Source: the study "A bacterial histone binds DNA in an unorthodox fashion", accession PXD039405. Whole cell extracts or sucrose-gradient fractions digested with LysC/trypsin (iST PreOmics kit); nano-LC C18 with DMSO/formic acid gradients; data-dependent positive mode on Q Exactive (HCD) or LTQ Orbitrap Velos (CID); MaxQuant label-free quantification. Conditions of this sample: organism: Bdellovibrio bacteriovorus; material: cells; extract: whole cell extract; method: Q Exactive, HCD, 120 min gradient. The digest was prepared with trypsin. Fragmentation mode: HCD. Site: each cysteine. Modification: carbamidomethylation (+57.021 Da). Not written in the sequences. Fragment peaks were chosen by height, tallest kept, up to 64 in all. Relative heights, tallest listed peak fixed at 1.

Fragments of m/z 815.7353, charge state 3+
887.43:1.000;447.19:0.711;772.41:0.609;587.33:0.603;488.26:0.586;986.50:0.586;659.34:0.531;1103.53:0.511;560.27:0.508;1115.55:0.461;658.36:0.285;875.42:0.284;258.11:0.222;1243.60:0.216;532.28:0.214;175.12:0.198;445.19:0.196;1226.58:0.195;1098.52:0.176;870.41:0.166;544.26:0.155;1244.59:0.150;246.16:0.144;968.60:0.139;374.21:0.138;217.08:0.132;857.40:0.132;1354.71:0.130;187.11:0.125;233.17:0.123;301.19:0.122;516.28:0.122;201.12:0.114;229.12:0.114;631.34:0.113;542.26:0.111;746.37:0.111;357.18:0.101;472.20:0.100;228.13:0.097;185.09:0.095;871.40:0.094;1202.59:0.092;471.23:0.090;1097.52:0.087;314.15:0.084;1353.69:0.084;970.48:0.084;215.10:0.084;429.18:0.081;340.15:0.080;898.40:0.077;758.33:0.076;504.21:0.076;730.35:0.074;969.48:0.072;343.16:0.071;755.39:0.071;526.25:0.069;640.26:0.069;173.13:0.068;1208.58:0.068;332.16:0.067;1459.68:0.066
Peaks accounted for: {"175.12": "y1", "246.16": "y2", "374.21": "y3", "488.26": "y4", "587.33": "y5", "658.36": "y6", "772.41": "y7", "887.43": "y8", "986.50": "y9", "1115.55": "y10", "1243.60": "y11", "185.09": "b2", "332.16": "b3", "447.19": "b4", "560.27": "b5", "659.34": "b6", "746.37": "b7", "875.42": "b8", "1103.53": "b10", "1202.59": "b11", "1459.68": "b13", "471.23": "y4-NH3", "755.39": "y7-NH3", "870.41": "y8-NH3", "969.48": "y9-NH3", "1098.52": "y10-NH3", "1226.58": "y11-NH3", "314.15": "b3-H2O", "429.18": "b4-H2O", "542.26": "b5-H2O", "857.40": "b8-H2O", "970.48": "b9-H2O", "532.28": "a5", "631.34": "a6", "187.11": "int(VS)", "201.12": "int(DI-CO)", "215.10": "int(DV)", "217.08": "int(SE)", "228.13": "int(VQ)", "229.12": "int(DI)", "258.11": "int(QE)", "343.16": "int(DVQ)", "357.18": "int(VQE)", "445.19": "int(SEID)", "472.20": "int(DVQE)"}
Peptide candidates:
* PSFDIVSEIDVQEVDNAVNQAR (confidence 0.99)
Formula: C104H165N29O39 | Share of listed intensity explained: 85% | Backbone bonds with an ion: 19 of 21 | Protein: Nucleotide-binding protein Bd0338 (Bd0338, Q6MQW5) | Location: 2-23 | Taxon: Bdellovibrio bacteriovorus | Order not fixed by the main ion series: P1-S2, I9-D10